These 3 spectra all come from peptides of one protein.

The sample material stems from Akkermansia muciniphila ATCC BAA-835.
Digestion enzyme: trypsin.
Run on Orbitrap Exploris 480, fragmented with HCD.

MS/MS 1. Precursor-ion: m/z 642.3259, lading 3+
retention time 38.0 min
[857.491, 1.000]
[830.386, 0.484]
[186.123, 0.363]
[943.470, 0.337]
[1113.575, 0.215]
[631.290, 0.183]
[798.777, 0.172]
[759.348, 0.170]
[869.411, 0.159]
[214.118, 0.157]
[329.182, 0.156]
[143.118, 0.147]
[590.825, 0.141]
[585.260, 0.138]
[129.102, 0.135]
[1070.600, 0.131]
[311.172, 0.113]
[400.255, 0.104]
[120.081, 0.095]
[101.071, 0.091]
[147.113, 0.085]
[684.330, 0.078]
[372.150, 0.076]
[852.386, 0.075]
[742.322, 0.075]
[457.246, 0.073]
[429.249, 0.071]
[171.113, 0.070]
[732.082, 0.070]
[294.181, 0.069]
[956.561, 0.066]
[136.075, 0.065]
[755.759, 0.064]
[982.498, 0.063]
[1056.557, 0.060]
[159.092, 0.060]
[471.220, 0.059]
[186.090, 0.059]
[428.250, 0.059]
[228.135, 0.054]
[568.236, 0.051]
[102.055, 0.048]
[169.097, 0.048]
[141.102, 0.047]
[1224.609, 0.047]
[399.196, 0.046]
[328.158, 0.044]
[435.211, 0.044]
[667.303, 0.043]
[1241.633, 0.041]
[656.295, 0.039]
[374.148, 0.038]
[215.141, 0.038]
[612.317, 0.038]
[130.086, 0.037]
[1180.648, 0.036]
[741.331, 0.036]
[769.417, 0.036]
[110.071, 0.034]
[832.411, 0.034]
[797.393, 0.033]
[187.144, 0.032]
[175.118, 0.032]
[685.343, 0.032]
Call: NVNAGEVQGLLAQC(pam)YFK (confidence 90%)
Fragment annotation:
[857.491, 1.000] [unassigned]
[830.386, 0.484] [y(6)]
[186.123, 0.363] [a(2)]
[943.470, 0.337] [y(7)]
[1113.575, 0.215] [y(9)]
[631.290, 0.183] [y(4)]
[798.777, 0.172] [unassigned]
[759.348, 0.170] [y(5)]
[869.411, 0.159] [b(9)]
[214.118, 0.157] [b(2)]
[329.182, 0.156] [unassigned]
[143.118, 0.147] [int GL-28]
[590.825, 0.141] [unassigned]
[585.260, 0.138] [b(6)]
[129.102, 0.135] [y(1)-18]
[1070.600, 0.131] [unassigned]
[311.172, 0.113] [unassigned]
[400.255, 0.104] [unassigned]
[120.081, 0.095] [imm F]
[101.071, 0.091] [imm Q]
[147.113, 0.085] [y(1)]
[684.330, 0.078] [b(7)]
[372.150, 0.076] [int NAGE]
[852.386, 0.075] [b(9)-17]
[742.322, 0.075] [y(5)-17]
[457.246, 0.073] [y(3)]
[429.249, 0.071] [unassigned]
[171.113, 0.070] [int GL]
[732.082, 0.070] [unassigned]
[294.181, 0.069] [y(2)]
[956.561, 0.066] [unassigned]
[136.075, 0.065] [imm Y]
[755.759, 0.064] [unassigned]
[982.498, 0.063] [b(10)]
[1056.557, 0.060] [y(8)]
[159.092, 0.060] [unassigned]
[471.220, 0.059] [unassigned]
[186.090, 0.059] [unassigned]
[428.250, 0.059] [unassigned]
[228.135, 0.054] [int VQ]
[568.236, 0.051] [b(6)-17]
[102.055, 0.048] [imm E]
[169.097, 0.048] [unassigned]
[141.102, 0.047] [unassigned]
[1224.609, 0.047] [y(10)-17]
[399.196, 0.046] [b(4)]
[328.158, 0.044] [b(3)]
[435.211, 0.044] [unassigned]
[667.303, 0.043] [b(7)-17]
[1241.633, 0.041] [y(10)]
[656.295, 0.039] [unassigned]
[374.148, 0.038] [int AQC(pam)]
[215.141, 0.038] [unassigned]
[612.317, 0.038] [unassigned]
[130.086, 0.037] [y(1)-17]
[1180.648, 0.036] [unassigned]
[741.331, 0.036] [unassigned]
[769.417, 0.036] [unassigned]
[110.071, 0.034] [unassigned]
[832.411, 0.034] [unassigned]
[797.393, 0.033] [unassigned]
[187.144, 0.032] [unassigned]
[175.118, 0.032] [unassigned]
[685.343, 0.032] [unassigned]

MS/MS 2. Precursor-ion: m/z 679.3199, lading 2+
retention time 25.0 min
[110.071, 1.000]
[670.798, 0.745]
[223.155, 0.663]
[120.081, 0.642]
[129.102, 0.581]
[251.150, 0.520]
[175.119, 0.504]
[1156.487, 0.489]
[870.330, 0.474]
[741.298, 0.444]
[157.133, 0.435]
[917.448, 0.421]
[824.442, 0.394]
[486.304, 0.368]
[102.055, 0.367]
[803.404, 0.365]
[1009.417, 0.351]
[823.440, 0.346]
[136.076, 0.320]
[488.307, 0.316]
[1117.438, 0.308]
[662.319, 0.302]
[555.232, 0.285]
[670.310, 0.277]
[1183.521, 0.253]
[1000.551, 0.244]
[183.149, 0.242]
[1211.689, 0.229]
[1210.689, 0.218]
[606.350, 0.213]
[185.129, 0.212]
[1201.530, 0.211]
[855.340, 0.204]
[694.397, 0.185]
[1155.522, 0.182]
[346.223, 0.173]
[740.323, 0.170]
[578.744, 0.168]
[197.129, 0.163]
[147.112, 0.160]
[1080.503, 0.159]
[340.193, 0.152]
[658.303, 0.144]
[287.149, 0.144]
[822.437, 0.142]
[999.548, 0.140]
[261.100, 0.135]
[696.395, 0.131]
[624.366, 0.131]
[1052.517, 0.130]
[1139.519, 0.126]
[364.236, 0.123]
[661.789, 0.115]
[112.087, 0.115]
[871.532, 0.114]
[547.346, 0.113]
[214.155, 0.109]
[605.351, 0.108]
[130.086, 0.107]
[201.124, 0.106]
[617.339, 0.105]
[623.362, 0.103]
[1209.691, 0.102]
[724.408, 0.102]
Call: ALFREGENYCR (confidence 99%)
Fragment annotation:
[110.071, 1.000] [unassigned]
[670.798, 0.745] [prec-17^2]
[223.155, 0.663] [unassigned]
[120.081, 0.642] [imm F]
[129.102, 0.581] [unassigned]
[251.150, 0.520] [unassigned]
[175.119, 0.504] [y(1)]
[1156.487, 0.489] [y(9)-17]
[870.330, 0.474] [unassigned]
[741.298, 0.444] [y(6)]
[157.133, 0.435] [a(2)]
[917.448, 0.421] [b(8)]
[824.442, 0.394] [unassigned]
[486.304, 0.368] [unassigned]
[102.055, 0.367] [imm E]
[803.404, 0.365] [b(7)]
[1009.417, 0.351] [y(8)-17]
[823.440, 0.346] [unassigned]
[136.076, 0.320] [imm Y]
[488.307, 0.316] [unassigned]
[1117.438, 0.308] [unassigned]
[662.319, 0.302] [unassigned]
[555.232, 0.285] [y(4)]
[670.310, 0.277] [prec-18^2]
[1183.521, 0.253] [b(10)]
[1000.551, 0.244] [unassigned]
[183.149, 0.242] [unassigned]
[1211.689, 0.229] [unassigned]
[1210.689, 0.218] [unassigned]
[606.350, 0.213] [unassigned]
[185.129, 0.212] [b(2)]
[1201.530, 0.211] [unassigned]
[855.340, 0.204] [unassigned]
[694.397, 0.185] [unassigned]
[1155.522, 0.182] [a(10)]
[346.223, 0.173] [unassigned]
[740.323, 0.170] [unassigned]
[578.744, 0.168] [y(9)-17^2]
[197.129, 0.163] [unassigned]
[147.112, 0.160] [unassigned]
[1080.503, 0.159] [b(9)]
[340.193, 0.152] [unassigned]
[658.303, 0.144] [unassigned]
[287.149, 0.144] [unassigned]
[822.437, 0.142] [unassigned]
[999.548, 0.140] [unassigned]
[261.100, 0.135] [y(2)-17]
[696.395, 0.131] [unassigned]
[624.366, 0.131] [unassigned]
[1052.517, 0.130] [a(9)]
[1139.519, 0.126] [unassigned]
[364.236, 0.123] [unassigned]
[661.789, 0.115] [unassigned]
[112.087, 0.115] [imm R-17]
[871.532, 0.114] [unassigned]
[547.346, 0.113] [unassigned]
[214.155, 0.109] [unassigned]
[605.351, 0.108] [unassigned]
[130.086, 0.107] [unassigned]
[201.124, 0.106] [unassigned]
[617.339, 0.105] [b(5)]
[623.362, 0.103] [unassigned]
[1209.691, 0.102] [unassigned]
[724.408, 0.102] [unassigned]

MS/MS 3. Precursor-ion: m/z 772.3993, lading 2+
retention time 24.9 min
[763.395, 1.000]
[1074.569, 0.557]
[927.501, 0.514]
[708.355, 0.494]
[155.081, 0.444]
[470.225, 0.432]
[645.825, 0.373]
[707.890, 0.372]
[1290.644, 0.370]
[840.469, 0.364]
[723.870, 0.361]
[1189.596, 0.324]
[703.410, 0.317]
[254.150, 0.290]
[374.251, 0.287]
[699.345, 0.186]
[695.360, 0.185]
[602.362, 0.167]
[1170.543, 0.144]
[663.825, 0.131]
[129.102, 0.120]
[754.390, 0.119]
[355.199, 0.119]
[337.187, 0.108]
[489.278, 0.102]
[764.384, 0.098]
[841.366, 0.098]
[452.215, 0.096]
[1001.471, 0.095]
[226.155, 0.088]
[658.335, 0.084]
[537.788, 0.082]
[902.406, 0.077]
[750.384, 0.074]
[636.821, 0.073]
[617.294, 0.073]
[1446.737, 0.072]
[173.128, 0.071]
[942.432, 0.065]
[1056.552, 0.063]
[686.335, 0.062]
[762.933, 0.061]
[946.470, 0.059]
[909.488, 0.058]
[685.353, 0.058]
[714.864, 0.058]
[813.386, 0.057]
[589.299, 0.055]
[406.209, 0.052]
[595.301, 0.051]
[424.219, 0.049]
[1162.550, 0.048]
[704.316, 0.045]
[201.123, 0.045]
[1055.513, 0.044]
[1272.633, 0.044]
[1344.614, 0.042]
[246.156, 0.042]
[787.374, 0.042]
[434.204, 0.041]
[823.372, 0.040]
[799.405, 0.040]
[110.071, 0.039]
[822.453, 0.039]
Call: PGVTDFSHTLDRAK (confidence 99%)
Fragment annotation:
[763.395, 1.000] [prec-18^2]
[1074.569, 0.557] [y(9)]
[927.501, 0.514] [y(8)]
[708.355, 0.494] [unassigned]
[155.081, 0.444] [b(2)]
[470.225, 0.432] [b(5)]
[645.825, 0.373] [y(11)^2]
[707.890, 0.372] [unassigned]
[1290.644, 0.370] [y(11)]
[840.469, 0.364] [y(7)]
[723.870, 0.361] [y(13)^2]
[1189.596, 0.324] [y(10)]
[703.410, 0.317] [y(6)]
[254.150, 0.290] [b(3)]
[374.251, 0.287] [y(3)]
[699.345, 0.186] [b(13)^2]
[695.360, 0.185] [y(12)^2]
[602.362, 0.167] [y(5)]
[1170.543, 0.144] [b(11)]
[663.825, 0.131] [b(12)^2]
[129.102, 0.120] [y(1)-18]
[754.390, 0.119] [unassigned]
[355.199, 0.119] [b(4)]
[337.187, 0.108] [b(4)-18]
[489.278, 0.102] [y(4)]
[764.384, 0.098] [unassigned]
[841.366, 0.098] [unassigned]
[452.215, 0.096] [b(5)-18]
[1001.471, 0.095] [unassigned]
[226.155, 0.088] [a(3)]
[658.335, 0.084] [unassigned]
[537.788, 0.082] [y(9)^2]
[902.406, 0.077] [unassigned]
[750.384, 0.074] [unassigned]
[636.821, 0.073] [y(11)-18^2]
[617.294, 0.073] [b(6)]
[1446.737, 0.072] [y(13)]
[173.128, 0.071] [unassigned]
[942.432, 0.065] [b(9)]
[1056.552, 0.063] [y(9)-18]
[686.335, 0.062] [unassigned]
[762.933, 0.061] [unassigned]
[946.470, 0.059] [unassigned]
[909.488, 0.058] [y(8)-18]
[685.353, 0.058] [unassigned]
[714.864, 0.058] [y(13)-18^2]
[813.386, 0.057] [unassigned]
[589.299, 0.055] [a(6)]
[406.209, 0.052] [unassigned]
[595.301, 0.051] [y(10)^2]
[424.219, 0.049] [unassigned]
[1162.550, 0.048] [unassigned]
[704.316, 0.045] [unassigned]
[201.123, 0.045] [y(2)-17]
[1055.513, 0.044] [b(10)]
[1272.633, 0.044] [y(11)-18]
[1344.614, 0.042] [unassigned]
[246.156, 0.042] [unassigned]
[787.374, 0.042] [unassigned]
[434.204, 0.041] [unassigned]
[823.372, 0.040] [b(8)-18]
[799.405, 0.040] [unassigned]
[110.071, 0.039] [imm H]
[822.453, 0.039] [y(7)-18]

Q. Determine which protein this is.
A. Tetratricopeptide TPR_2 repeat protein (Amuc_0544, B2UP12).

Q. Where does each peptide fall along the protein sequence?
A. ALFREGENYCR (117-127), NVNAGEVQGLLAQCYFK (153-169), PGVTDFSHTLDRAK (307-320).

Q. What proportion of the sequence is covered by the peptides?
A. The peptides include 42 of the 1077 residues of the protein (4%).